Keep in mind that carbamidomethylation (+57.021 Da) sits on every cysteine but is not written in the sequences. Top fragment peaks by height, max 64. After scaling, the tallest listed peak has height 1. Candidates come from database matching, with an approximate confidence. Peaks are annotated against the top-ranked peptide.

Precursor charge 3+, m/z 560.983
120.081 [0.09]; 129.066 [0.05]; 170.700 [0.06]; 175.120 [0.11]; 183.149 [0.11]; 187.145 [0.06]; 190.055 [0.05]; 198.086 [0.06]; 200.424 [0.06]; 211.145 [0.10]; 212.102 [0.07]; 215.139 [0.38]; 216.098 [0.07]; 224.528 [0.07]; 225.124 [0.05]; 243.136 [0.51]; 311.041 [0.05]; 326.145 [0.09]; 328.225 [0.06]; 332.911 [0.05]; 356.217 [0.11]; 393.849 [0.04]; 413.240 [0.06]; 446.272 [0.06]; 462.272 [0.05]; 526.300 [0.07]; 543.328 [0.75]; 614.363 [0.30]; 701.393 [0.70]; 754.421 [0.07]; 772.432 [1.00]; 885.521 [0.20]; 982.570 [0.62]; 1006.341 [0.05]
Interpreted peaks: y(1) +R (175.12); y(4) +GTI (446.27); y(5) +P (543.33); y(6) +A (614.36); y(7) +S (701.39); y(8) +A (772.43); y(9) +L (885.52); y(10) +P (982.57); b(2) +(fo)-TI (243.14); b(3) +L (356.22); b(4) +G (413.24); y(5)-NH3 (526.30); y(8)-H2O (754.42); b(2)-H2O (225.12); a(2) (215.14); a(3) (328.23); internal-GA (129.07); internal-PL-CO (183.15); internal-TN-H2O (198.09); internal-PL (211.15); internal-NP (212.10); internal-TN (216.10)
Rank 1: (fo)-TILGATNPLASAPGTIR, probability 85%; other, probability 15%
Elemental formula: C73H125N21O24; Theoretical neutral mass: 1679.9206 Da; Matched intensity: 88%; Bonds covered: 11 of 16; Order taken from the database: T1-I2, A5-N7, G14-I16

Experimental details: Organism(s): Sordaria macrospora. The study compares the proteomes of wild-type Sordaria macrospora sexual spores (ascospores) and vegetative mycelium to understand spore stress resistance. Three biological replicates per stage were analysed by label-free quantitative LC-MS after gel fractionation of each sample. Recorded for this sample: genotype: wild type; medium: SWG medium. The peptides come from proteins digested with trypsin. Spectra were acquired by HCD fragmentation; the instrument was Q Exactive HF.